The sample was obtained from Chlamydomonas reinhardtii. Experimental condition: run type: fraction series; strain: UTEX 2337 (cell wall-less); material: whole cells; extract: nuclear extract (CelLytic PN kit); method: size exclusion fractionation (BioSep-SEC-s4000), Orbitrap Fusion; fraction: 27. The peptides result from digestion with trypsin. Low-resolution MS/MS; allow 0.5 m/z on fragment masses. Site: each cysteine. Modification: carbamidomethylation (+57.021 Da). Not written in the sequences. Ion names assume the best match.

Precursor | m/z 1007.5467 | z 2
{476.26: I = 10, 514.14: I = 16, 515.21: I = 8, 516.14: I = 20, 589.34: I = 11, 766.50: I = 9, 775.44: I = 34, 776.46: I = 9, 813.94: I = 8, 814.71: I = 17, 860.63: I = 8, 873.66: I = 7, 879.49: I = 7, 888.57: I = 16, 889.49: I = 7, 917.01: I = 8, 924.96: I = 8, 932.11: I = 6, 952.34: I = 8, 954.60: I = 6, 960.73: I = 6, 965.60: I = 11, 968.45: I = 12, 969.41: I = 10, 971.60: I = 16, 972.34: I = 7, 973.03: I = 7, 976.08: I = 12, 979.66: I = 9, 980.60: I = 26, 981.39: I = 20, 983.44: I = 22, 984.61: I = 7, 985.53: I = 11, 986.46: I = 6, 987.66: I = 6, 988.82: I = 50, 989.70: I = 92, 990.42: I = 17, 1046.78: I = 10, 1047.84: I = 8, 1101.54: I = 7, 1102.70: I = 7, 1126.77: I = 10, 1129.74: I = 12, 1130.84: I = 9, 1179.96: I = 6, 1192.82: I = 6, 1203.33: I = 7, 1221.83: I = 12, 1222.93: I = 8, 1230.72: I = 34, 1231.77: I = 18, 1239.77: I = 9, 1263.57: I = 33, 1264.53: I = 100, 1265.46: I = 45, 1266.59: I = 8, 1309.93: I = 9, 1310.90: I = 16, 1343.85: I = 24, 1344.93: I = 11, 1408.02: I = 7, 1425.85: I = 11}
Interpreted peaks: {"476.26": "y4", "589.34": "y5 +L", "775.44": "y6 +W", "888.57": "y7 +L", "1129.74": "y9 +QL", "1230.72": "y10 +T", "1343.85": "y11 +L", "1126.77": "b11", "1239.77": "b12 +L", "1425.85": "b13 +W", "766.50": "b8-H2O", "1221.83": "b12-H2O", "776.46": "y6 M+1", "889.49": "y7 M+1", "1130.84": "y9 M+1", "1222.93": "b12-H2O M+1", "1231.77": "y10 M+1", "1344.93": "y11 M+1"}
Suggested sequence: GTGVQDLLTQLLWLAEEK
Probability correct: 90%
Modified residues: none
Matched intensity: 25%
Bond coverage: 7 of 17
Neutral mass: 2013.079 Da